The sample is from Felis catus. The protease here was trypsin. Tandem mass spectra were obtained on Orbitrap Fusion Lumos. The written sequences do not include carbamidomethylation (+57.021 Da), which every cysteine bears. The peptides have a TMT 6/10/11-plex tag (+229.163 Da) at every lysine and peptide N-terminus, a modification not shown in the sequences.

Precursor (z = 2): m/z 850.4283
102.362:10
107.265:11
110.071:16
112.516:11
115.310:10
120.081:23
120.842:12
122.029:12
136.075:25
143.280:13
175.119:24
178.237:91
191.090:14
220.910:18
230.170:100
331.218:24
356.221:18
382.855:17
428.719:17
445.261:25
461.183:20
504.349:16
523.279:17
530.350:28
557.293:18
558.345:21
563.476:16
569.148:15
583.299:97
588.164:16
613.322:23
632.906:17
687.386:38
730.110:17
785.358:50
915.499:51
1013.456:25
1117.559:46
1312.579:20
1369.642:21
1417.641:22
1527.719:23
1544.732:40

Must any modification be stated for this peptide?
No, there is none to report.

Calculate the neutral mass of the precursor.
Subtract 1.00728 from the m/z and multiply the result by 2: 1698.842 Da.

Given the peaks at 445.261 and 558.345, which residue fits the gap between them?
Taking the difference yields 113.084, in agreement with leucine or isoleucine (L/I), residue mass 113.084.

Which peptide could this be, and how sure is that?
#1 TGGLEIDSDFGGFR [0.99]

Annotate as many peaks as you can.
120.08 is imm. F, 175.12 is y1, 230.17 is cleaved tag, 331.22 is b1, 445.26 is b3, 530.35 is a4, 558.35 is b4, 583.30 is y5, 687.39 is b5, 785.36 is y7, 915.50 is b7, 1117.56 is b9, 1369.64 is y13

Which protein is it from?
Apoptosis inducing factor mitochondria associated 1 (AIFM1, A0ABI7W2A8), residues 426 to 439; number of other genes with the same peptide: 1.